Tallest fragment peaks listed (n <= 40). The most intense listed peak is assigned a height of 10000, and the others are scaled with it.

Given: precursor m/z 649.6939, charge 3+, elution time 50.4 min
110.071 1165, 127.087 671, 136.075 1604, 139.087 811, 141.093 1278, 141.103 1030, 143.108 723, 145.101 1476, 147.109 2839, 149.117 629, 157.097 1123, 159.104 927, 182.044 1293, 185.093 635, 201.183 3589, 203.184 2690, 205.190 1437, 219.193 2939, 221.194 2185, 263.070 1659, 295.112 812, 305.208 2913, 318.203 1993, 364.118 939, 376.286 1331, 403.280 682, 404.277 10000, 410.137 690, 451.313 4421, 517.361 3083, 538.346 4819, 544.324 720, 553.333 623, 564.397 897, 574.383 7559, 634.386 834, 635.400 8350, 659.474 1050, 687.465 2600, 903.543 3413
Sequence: [iTRAQ8plex]-VLGITDM[Oxidation]FDPSK[iTRAQ8plex]
Certainty: 99%
Modified residues: an iTRAQ 8-plex tag on the N-terminus, oxidation on M7 and an iTRAQ 8-plex tag on K12
Theoretical neutral mass: 1946.0644 Da
Matched intensity: 64%
Cleavages seen: 8 of 11
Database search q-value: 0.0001
Protein match: Glia-derived nexin (SERPINE2, A0A452EUU7)
Species: Capra hircus
Stretches of unproven order: T5-D6, M7-D9
Explained peaks: internal-PS-28 = 157.097 | internal-PS = 185.093 | internal-DM[Oxidation] = 263.070 | internal-M[Oxidation]F = 295.112 | intact tag = 305.208 | y3(2+) = 318.203 | a1 = 376.286 | b1 = 404.277 | internal-DM[Oxidation]F = 410.137 | y1 = 451.313 | b2 = 517.361 | y2 = 538.346 | b3 = 574.383 | y3 = 635.400 | a4 = 659.474 | b4 = 687.465 | b6 = 903.543

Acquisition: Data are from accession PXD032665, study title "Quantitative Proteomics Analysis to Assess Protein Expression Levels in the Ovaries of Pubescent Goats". Source species: Capra hircus. The sample: strain: Anhui white goat; material: ovary; itraq mix: prepubertal and pubertal ovaries. The digestion used trypsin. Tandem mass spectra were obtained on Q Exactive HF.